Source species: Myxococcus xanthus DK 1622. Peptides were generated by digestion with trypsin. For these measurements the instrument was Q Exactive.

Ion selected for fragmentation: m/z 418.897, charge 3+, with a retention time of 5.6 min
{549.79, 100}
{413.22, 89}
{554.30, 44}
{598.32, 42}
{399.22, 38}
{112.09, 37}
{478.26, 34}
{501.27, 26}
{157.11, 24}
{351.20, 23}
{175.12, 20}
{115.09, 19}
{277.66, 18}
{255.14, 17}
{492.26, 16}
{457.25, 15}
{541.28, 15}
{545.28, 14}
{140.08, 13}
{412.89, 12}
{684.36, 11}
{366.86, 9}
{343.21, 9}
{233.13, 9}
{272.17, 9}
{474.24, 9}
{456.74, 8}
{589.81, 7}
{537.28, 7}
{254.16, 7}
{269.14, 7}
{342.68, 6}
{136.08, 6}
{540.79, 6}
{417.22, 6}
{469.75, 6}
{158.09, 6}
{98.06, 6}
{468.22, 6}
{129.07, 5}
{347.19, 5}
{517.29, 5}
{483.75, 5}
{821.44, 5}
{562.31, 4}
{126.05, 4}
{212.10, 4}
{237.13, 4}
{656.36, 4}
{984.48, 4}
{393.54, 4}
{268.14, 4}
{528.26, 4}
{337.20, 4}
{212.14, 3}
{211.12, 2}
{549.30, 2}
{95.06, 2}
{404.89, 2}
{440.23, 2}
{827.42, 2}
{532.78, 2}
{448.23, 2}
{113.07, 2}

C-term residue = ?
Arginine (R).

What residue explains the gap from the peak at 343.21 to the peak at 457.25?
They sit 114.04 apart, and that matches asparagine (N) (residue mass 114.04).

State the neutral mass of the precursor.
Take the m/z, subtract 1.00728, multiply what remains by 3, and you get 1253.669 Da.

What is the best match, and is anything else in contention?
RPYGARPNAPR
Confidence in the match: 99%

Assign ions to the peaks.
549.79  y10++
413.22  parent-NH3+++
554.30  y5
399.22  b3-H2O
112.09  Imm-R-NH3
501.27  y9++
157.11  y1-H2O
351.20  b6++
175.12  y1
277.66  y5++
255.14  y2-NH3
492.26  b9++
457.25  y4
541.28  y10-NH3++
545.28  b5
412.89  parent-H2O+++
684.36  b6-NH3
366.86  y10+++
343.21  y3
272.17  y2
474.24  b4
456.74  b8++
537.28  y5-NH3
254.16  b2
269.14  y5-NH3++
342.68  b6-NH3++
136.08  Imm-Y
540.79  b10++
417.22  b3
158.09  y1-NH3
129.07  GA internal
347.19  y6-NH3++
517.29  a5
483.75  b9-NH3++
821.44  y8-NH3
212.10  PN internal
237.13  b2-NH3
528.26  b5-NH3
440.23  y4-NH3
448.23  b8-NH3++